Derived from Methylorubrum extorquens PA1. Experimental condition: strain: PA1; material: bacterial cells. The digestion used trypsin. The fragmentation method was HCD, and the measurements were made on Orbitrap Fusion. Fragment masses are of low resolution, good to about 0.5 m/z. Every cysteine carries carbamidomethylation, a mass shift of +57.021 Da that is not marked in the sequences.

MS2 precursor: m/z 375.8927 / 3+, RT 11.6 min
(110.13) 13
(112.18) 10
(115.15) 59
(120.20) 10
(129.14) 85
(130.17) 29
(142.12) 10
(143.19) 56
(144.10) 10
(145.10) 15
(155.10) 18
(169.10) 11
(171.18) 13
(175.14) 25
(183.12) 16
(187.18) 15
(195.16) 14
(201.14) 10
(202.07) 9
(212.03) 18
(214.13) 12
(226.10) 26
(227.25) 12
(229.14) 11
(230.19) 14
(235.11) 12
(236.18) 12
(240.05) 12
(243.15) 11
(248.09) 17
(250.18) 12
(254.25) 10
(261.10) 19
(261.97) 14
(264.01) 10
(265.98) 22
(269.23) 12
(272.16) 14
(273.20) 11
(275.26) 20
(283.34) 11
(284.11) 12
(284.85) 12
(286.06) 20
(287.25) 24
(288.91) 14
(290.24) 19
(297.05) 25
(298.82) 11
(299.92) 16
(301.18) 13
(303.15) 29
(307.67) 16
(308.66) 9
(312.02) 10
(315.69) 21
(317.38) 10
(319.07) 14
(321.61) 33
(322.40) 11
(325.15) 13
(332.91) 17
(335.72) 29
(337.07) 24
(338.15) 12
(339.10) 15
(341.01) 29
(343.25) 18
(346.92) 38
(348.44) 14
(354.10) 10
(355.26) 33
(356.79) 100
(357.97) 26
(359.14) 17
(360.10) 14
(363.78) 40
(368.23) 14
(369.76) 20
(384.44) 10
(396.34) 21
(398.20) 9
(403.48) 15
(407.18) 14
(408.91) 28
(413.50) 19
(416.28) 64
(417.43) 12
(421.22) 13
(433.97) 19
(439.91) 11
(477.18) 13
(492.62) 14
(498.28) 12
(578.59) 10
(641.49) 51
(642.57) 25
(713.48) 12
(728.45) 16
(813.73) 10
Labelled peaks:
248.09	y(2) +TK
416.28	y(4) +PA
641.49	y(6) +PK
321.61	y(6)++
356.79	y(7)++ +A
492.62	y(10)++ +AVT
143.19	b(2) +AA
214.13	b(3) +A
439.91	b(10)++
129.14	y(1)-H2O
115.15	a(2)
417.43	y(4) isotope
642.57	y(6) isotope
Top hit: AAAVTAPKPATK [99%]
Modified residues: none; Chemical formula: C50H88N14O15; Calculated monoisotopic mass: 1124.6554 Da; Bonds covered: 6 of 11; Residues the ladder does not order: V4-T5, P7-K8, P9-A10, T11-K12